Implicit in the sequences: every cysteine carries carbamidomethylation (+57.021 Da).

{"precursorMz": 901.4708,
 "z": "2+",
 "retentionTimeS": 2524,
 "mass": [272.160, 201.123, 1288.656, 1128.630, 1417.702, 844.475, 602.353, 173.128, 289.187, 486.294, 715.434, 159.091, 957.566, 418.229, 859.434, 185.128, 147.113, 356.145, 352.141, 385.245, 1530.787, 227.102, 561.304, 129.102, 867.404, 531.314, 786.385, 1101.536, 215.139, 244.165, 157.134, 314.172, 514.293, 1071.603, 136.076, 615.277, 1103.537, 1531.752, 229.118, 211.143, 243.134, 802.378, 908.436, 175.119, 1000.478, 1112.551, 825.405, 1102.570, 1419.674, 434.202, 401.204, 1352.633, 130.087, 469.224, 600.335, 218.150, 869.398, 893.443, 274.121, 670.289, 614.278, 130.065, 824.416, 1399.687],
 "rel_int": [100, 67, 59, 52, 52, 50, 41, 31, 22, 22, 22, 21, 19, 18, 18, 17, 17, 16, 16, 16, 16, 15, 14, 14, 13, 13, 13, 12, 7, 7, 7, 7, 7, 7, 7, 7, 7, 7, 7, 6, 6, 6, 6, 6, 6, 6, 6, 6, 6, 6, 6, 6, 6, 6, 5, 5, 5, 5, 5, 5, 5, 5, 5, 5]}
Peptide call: SLALECGNIEIALEAAK
Match confidence: 99%
Elemental formula: C77H132N20O27S
Error: -1.2 ppm
Explained intensity: 72%
Taxon: Homo sapiens
Explained peaks: 272.160 is b3, 201.123 is b2, 1288.656 is y12, 1128.630 is y11, 1417.702 is y13, 844.475 is y8, 602.353 is y6, 173.128 is a2, 289.187 is y3, 486.294 is a5, 715.434 is y7, 957.566 is y9, 418.229 is y4, 185.128 is int. LA, 147.113 is y1, 385.245 is b4, 1530.787 is y14, 129.102 is y1-H2O, 531.314 is y5, 215.139 is int. LE-CO, 244.165 is a3, 157.134 is int. LA-CO, 314.172 is int. ALE, 514.293 is b5, 1071.603 is y10, 243.134 is int. LE, 401.204 is y4-NH3, 130.087 is y1-NH3, 218.150 is y2, 1399.687 is y13-H2O

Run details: The sample comes from Homo sapiens. Experimental condition: run type: fraction series; strain: Hep3B; material: cells; health: hepatocellular carcinoma; method: Q Exactive, data-dependent LC-MS/MS; fraction: fraction 5. MS/MS fragmentation: HCD.